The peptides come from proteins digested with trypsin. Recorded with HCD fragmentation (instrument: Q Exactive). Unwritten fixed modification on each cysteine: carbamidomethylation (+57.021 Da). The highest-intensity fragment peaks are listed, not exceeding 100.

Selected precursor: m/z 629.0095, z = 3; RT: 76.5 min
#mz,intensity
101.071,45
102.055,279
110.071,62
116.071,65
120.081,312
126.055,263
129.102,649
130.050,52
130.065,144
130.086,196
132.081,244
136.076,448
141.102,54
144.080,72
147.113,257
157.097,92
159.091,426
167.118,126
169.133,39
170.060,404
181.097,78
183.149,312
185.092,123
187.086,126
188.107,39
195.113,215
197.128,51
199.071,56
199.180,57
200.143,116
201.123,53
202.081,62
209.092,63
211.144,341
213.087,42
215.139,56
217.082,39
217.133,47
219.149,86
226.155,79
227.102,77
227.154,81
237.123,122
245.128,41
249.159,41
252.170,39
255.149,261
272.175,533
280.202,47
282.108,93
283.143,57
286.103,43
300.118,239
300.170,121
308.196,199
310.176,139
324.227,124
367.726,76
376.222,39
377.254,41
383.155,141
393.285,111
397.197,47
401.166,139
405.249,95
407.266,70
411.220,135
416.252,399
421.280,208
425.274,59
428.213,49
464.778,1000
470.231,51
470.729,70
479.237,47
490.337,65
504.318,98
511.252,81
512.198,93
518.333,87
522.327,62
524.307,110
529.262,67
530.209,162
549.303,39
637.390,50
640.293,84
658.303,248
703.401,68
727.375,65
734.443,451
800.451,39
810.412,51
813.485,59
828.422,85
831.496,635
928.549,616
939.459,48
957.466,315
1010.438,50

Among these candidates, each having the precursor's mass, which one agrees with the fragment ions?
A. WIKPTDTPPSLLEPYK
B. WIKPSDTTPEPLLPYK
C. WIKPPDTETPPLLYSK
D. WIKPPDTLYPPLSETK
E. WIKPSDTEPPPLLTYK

Which one? E, WIKPSDTEPPPLLTYK. Per candidate, the matched b and y ions number 3 for A, 5 for B, 2 for C, 2 for D and 16 for E.

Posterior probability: 0.99
Peak annotations: y8++ (464.778), y1-H2O (129.102), y7 (831.496), y8 (928.549), a2 (272.175), y6 (734.443), Y immonium (136.076), W immonium (159.091), y7++ (416.252), internal PL (211.144), b8 (957.466), internal PL-CO (183.149), E immonium (102.055), y1 (147.113), internal PSD (300.118), internal PP (195.113), internal PPLL (421.280), internal PPL (308.196), y1-NH3 (130.086), internal PSDTE (530.209), internal PSDT (401.166), y2 (310.176), y3 (411.220), internal PP-CO (167.118), internal PLL (324.227), internal PS (185.092), b2 (300.170), y4 (524.307), internal PPPL (405.249), internal PSD-H2O (282.108), internal PS-CO (157.097), internal PPPLL (518.333), b7 (828.422), internal KP (226.155), internal EP (227.102), y6++ (367.726), b6 (727.375), internal EP-H2O (209.092), internal PPLLT (522.327), internal PLLT (425.274), y7-H2O (813.485), internal DT-H2O (199.071), internal LT (215.139), b7-H2O (810.412), internal LT-H2O (197.128), b8-H2O++ (470.231), y5 (637.390), internal KPSD (428.213), b8-H2O (939.459), b8++ (479.237), internal DT (217.082)